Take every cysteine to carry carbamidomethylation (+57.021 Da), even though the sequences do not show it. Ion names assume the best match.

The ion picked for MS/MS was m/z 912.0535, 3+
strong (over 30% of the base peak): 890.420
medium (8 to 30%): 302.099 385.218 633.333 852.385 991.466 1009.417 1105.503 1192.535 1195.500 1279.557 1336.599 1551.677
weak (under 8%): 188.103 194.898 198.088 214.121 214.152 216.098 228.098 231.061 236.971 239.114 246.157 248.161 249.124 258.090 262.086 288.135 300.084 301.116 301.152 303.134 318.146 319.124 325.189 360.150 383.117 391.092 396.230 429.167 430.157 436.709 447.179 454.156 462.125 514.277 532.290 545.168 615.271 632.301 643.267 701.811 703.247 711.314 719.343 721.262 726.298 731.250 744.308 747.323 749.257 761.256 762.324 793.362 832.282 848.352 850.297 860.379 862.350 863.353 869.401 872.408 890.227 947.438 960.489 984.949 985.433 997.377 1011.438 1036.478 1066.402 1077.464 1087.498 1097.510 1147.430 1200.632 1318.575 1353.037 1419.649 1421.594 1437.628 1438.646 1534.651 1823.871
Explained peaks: 248.16 y2; 385.22 y3; 532.29 y4; 633.33 y5; 793.36 y6; 890.42 y7; 991.47 y8; 1105.50 y9; 1192.54 y10; 1279.56 y11; 1336.60 y12; 1437.63 y13; 1551.68 y14; 869.40 y16^2; 302.10 b3; 462.13 b4; 749.26 b6; 850.30 b7; 997.38 b8; 514.28 y4-18; 872.41 y7-18; 436.71 y7-18^2; 1087.50 y9-18; 1318.58 y12-18; 1419.65 y13-18; 1534.65 y14-17; 860.38 y16-18^2; 984.95 y18-17^2; 545.17 b5-18; 731.25 b6-18; 832.28 b7-18; 1066.40 b9-18; 721.26 a6; 188.10 internal NT-28; 198.09 internal NT-18; 216.10 internal NT; 231.06 internal N[Deamidated]D; 239.11 internal HT; 249.12 internal TF; 258.09 internal PC; 262.09 internal CT; 288.14 internal TW; 301.15 internal SVN; 360.15 internal NTGS; 391.09 internal N[Deamidated]DC; 643.27 internal PCTFH; 744.31 internal PCTFHT
Possible identities: {"AN[Deamidated]DCTWTFSVNTGSSNTPCTFHTK": 0.95}
Formula: C115H168N32O42S2
Bond coverage: 18 of 23
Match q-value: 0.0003
Organism: Verticillium dahliae
Measured neutral mass: 2733.139 Da

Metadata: Organism of origin: Verticillium dahliae JR2. Experimental condition: strain: JR2; material: mycelium; medium: potato dextrose medium; time: 72 h growth; extract: GFP-Trap affinity pull-down. The enzyme used for digestion was trypsin. Measured on Q Exactive HF. The software merged each recognised isotope cluster into one peak at charge 1.